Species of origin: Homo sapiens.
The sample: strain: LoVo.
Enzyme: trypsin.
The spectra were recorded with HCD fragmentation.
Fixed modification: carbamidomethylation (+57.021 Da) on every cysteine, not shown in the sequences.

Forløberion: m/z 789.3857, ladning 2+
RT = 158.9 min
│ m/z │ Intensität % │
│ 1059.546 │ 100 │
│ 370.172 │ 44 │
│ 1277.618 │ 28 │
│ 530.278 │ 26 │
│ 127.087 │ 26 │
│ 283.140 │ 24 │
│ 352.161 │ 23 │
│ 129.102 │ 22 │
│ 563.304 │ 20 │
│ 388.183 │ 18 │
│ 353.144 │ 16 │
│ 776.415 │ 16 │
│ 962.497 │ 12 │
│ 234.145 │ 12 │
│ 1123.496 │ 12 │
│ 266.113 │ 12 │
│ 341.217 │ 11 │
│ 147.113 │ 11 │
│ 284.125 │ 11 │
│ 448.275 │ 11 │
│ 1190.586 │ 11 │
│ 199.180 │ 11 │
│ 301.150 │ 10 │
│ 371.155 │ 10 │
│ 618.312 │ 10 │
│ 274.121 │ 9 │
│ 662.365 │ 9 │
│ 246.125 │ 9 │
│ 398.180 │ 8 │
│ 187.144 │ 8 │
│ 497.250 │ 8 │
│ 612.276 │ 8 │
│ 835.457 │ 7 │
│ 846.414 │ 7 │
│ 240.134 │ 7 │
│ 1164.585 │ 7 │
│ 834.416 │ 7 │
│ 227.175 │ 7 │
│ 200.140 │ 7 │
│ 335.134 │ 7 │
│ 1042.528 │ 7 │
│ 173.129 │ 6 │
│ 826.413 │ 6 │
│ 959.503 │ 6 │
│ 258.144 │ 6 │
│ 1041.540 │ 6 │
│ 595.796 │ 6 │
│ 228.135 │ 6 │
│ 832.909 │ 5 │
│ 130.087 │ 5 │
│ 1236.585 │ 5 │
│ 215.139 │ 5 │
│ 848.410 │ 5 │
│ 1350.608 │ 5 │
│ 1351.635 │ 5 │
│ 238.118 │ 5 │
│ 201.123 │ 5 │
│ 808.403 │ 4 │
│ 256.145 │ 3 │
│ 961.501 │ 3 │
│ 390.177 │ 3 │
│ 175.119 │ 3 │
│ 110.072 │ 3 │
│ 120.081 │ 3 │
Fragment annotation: 129.102 y1-H2O | 130.087 y1-NH3 | 147.113 y1 | 173.129 int LS-CO | 187.144 int TL-CO | 201.123 int LS | 215.139 int TL | 234.145 y2 | 283.140 b2-H2O | 284.125 b2-NH3 | 301.150 b2 | 370.172 b3-H2O | 371.155 b3-NH3 | 388.183 b3 | 398.180 int PWN | 448.275 y4 | 497.250 int PWNV | 530.278 y9++ | 563.304 y5 | 595.796 y10++ | 612.276 int PWNVD | 662.365 y6 | 776.415 y7 | 962.497 y8 | 1041.540 y9-H2O | 1042.528 y9-NH3 | 1059.546 y9 | 1190.586 y10 | 1277.618 y11
What it could be:
- [Carbamyl]-EKSMPWNVDTLSK (prob. 99%)
PTMs: carbamylation on the N-terminus; Chemical formula: C68H108N18O23S; Theoretical neutral mass: 1576.7555 Da; Mass error: +0.8 ppm; Matched intensity: 63%; Backbone bonds with an ion: 10 of 12; Source protein: Hsp90 co-chaperone Cdc37 (CDC37, Q16543); Taxon: Homo sapiens; Observed mass: 1576.757 Da
Likely also present: LLNLCEAEDSALTK, charge 2, m/z 788.90; its peaks: 227.175 b2 | 341.217 b3 | 834.416 y8 | 1123.496 y10 | 1236.585 y11